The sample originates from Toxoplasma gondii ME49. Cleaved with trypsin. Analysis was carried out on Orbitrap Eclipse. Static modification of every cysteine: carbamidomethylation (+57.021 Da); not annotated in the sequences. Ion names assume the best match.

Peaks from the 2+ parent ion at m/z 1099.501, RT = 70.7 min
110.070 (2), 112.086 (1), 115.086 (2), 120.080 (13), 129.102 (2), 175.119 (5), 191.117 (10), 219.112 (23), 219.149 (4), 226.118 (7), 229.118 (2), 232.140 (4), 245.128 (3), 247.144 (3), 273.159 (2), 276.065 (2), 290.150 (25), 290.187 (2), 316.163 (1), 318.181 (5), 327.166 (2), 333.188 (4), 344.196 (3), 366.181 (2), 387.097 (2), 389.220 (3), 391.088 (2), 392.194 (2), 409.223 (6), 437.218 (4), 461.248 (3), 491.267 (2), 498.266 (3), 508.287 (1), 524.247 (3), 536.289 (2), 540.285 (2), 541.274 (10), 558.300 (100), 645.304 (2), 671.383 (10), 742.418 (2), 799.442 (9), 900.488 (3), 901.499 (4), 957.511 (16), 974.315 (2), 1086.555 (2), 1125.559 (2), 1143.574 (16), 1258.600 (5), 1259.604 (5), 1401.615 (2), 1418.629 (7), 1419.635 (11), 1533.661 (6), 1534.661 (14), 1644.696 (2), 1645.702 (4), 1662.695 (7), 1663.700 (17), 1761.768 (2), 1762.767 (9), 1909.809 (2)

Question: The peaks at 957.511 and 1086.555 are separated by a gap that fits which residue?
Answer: The observed gap, 129.044, agrees with the residue mass of glutamate (E), 129.043.

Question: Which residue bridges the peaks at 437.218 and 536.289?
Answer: Between the peaks lies a gap of 99.071, matching valine (V), for which the residue mass is 99.068.

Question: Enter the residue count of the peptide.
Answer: 21 residues.

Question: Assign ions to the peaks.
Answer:
- 175.119: y1+ +R
- 232.140: y2+ +G
- 333.188: y3+ +T
- 461.248: y4+ +Q
- 558.300: y5+ +P
- 671.383: y6+ +I
- 742.418: y7+ +A
- 799.442: y8+ +G
- 900.488: y9+ +T
- 957.511: y10+ +G
- 1086.555: y11+ +E
- 1143.574: y12+ +G
- 1258.600: y13+ +D
- 1418.629: y14+ +C
- 1533.661: y15+ +D
- 1662.695: y16+ +E
- 1761.768: y17+ +V
- 219.112: b2+ +FA
- 290.150: b3+ +A
- 437.218: b4+ +F
- 536.289: b5+ +V
- 316.163: y3-NH3+
- 540.285: y5-H2O+
- 541.274: y5-NH3+
- 1125.559: y12-H2O+
- 1401.615: y14-NH3+
- 1644.696: y16-H2O+
- 191.117: a2+
- 409.223: a4+
- 508.287: a5+
- 219.149: int FV-CO
- 226.118: int PQ
- 229.118: int VE
- 247.144: int FV
- 276.065: int DC
- 318.181: int AFV
- 327.166: int PQT
- 389.220: int AAFV
- 391.088: int DCD
- 112.086: imm R-NH3
- 120.080: imm F
- 1259.604: y13+ isotope
- 1419.635: y14+ isotope

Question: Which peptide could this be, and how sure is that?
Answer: FAAFVEDCDGEGTGAIPQTGR
Certainty: 90%

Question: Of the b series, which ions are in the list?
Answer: b2, b3, b4 and b5.

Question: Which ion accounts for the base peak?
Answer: That's y5+ at m/z 558.300, in other words the last 5 residues (PQTGR), charge 1+.